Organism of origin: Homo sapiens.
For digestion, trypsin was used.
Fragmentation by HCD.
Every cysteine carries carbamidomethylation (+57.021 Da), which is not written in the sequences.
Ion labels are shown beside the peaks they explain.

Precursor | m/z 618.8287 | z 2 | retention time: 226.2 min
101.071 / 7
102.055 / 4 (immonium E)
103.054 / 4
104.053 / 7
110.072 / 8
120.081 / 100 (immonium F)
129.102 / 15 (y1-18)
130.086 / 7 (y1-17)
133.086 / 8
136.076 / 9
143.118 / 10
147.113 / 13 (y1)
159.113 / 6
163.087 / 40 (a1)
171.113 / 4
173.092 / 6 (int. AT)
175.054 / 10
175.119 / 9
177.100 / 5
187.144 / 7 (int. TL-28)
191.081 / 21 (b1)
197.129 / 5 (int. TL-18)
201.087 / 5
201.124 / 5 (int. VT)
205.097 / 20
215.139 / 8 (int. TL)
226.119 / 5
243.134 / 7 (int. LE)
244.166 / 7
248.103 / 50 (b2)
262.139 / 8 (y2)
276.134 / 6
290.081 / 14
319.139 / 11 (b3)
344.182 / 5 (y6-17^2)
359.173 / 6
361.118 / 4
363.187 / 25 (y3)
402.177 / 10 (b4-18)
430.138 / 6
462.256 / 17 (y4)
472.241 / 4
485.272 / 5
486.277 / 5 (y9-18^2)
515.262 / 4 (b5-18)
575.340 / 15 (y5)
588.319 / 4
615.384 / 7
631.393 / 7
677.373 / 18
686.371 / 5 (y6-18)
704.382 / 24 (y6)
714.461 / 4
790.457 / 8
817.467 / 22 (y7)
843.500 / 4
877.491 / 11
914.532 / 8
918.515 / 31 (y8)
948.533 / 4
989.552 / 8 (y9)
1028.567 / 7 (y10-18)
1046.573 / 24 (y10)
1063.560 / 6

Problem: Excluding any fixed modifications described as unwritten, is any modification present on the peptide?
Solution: Yes, report carbamylation on the N-terminus.

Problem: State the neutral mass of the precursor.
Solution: In daltons, 1235.643, from (m/z − 1.00728) × 2.

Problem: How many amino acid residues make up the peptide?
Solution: Its length is 11 residues.

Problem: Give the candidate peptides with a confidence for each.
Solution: (+43.01)-FGATLEIVTDK
Assignment confidence: 0.99
Not ruled out: none in contention

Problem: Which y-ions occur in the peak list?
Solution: y1, y2, y3, y4, y5, y6, y7, y8, y9 and y10.

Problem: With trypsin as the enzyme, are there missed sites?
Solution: The peptide contains none.